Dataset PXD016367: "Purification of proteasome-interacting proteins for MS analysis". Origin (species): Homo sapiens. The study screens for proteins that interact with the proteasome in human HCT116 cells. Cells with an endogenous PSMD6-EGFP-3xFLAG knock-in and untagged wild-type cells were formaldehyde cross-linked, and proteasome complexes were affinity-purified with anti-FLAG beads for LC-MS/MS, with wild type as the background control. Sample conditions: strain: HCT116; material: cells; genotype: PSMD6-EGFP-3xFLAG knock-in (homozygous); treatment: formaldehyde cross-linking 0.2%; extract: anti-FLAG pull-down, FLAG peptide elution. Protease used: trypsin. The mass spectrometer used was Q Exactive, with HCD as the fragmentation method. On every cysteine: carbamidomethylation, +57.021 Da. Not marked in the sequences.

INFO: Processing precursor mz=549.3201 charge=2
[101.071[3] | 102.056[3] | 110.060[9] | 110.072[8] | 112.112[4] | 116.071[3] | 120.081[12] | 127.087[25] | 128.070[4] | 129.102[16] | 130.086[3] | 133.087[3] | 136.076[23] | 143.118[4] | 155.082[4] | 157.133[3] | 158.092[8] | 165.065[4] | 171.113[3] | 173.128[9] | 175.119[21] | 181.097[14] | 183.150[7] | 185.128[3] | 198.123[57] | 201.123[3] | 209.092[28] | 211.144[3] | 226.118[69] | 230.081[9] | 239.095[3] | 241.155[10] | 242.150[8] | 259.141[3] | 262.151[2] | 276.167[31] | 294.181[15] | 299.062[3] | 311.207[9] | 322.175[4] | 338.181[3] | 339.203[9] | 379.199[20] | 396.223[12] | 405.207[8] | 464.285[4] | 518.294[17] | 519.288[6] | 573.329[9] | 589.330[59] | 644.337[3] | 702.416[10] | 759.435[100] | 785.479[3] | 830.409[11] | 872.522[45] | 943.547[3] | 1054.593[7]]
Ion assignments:
- 175.119: y1 +R
- 276.167: y2 +T
- 405.207: y3 +E
- 518.294: y4 +L
- 589.330: y5 +A
- 702.416: y6 +I
- 759.435: y7 +G
- 872.522: y8 +I
- 943.547: y9 +A
- 155.082: b1 +(+26)-Q
- 226.118: b2 +A
- 339.203: b3 +I
- 396.223: b4 +G
- 158.092: y1-NH3
- 259.141: y2-NH3
- 209.092: b2-NH3
- 322.175: b3-NH3
- 379.199: b4-NH3
- 127.087: a1
- 198.123: a2
- 311.207: a3
- 143.118: internal-IG-CO
- 157.133: internal-AI-CO
- 171.113: internal-IG
- 185.128: internal-AI
- 242.150: internal-AIG
- 101.071: Imm-Q
- 102.056: Imm-E
What it could be:
  (+26)-QAIGIALETR, probability 85%
  none of these, probability 15%
Intensity explained: 73%; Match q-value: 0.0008; Protein: 26S proteasome non-ATPase regulatory subunit 1 (PSMD1, Q99460); Position in protein: 149-158; Species: Homo sapiens; Order taken from the database: none